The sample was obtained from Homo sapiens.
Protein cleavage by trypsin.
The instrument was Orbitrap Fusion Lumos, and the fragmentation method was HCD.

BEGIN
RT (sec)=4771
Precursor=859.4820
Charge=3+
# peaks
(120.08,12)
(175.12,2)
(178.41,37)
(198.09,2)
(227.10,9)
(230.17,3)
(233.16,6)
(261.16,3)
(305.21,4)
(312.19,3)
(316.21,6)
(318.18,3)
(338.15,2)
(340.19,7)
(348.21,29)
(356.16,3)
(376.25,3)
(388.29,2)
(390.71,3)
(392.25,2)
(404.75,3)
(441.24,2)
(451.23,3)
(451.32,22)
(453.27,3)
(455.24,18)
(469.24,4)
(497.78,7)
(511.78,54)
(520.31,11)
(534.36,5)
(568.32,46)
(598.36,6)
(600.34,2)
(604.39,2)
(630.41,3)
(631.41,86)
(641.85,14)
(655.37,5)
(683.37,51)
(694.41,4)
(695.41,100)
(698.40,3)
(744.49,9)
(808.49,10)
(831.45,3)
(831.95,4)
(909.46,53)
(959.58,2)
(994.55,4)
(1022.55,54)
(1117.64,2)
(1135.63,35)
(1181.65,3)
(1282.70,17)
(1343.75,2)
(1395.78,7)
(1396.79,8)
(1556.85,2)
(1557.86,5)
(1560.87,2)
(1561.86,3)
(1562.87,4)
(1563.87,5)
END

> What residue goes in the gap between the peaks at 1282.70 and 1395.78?
The difference is 113.08, which corresponds to leucine or isoleucine (L/I), residue mass 113.08.

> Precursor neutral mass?
The value is 2575.424 Da, the product of (m/z − 1.00728) and 3.

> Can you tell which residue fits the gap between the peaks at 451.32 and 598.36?
The two peaks differ by 147.04; this matches methionine (M) with oxidation, residue mass 147.04.

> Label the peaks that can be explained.
451.32: y1 +K(+304.21) | 598.36: y2 +M(+15.99) | 695.41: y3 +P | 348.21: y3(2+) | 808.49: y4 +I | 404.75: y4(2+) | 1181.65: y9 | 392.25: b1 +(+304.21)-S | 520.31: b2 +Q | 683.37: b3 +Y | 909.46: b5 +PE | 1022.55: b6 +I | 1135.63: b7 +I | 1282.70: b8 +F | 1395.78: b9 +L | 534.36: y2-CH4SO | 631.41: y3-CH4SO | 316.21: y3-CH4SO(2+) | 744.49: y4-CH4SO | 959.58: y7-CH4SO | 655.37: a3 | 994.55: a6 | 227.10: internal PE | 233.16: internal IF-CO | 261.16: internal IF | 318.18: internal FLG | 340.19: internal PEI | 453.27: internal PEII | 600.34: internal PEIIF | 120.08: imm(F) | 305.21: intact tag | 1396.79: b9 iso1

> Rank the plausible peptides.
1) (+304.21)-SQYPEIIFLGTGSAIPM(+15.99)K(+304.21) [confident]

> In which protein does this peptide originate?
Zinc phosphodiesterase ELAC protein 2 (ELAC2, Q9BQ52), residues 478 to 495.

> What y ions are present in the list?
y1, y2, y3, y4 and y9.

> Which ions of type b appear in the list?
b1, b2, b3, b5, b6, b7, b8 and b9.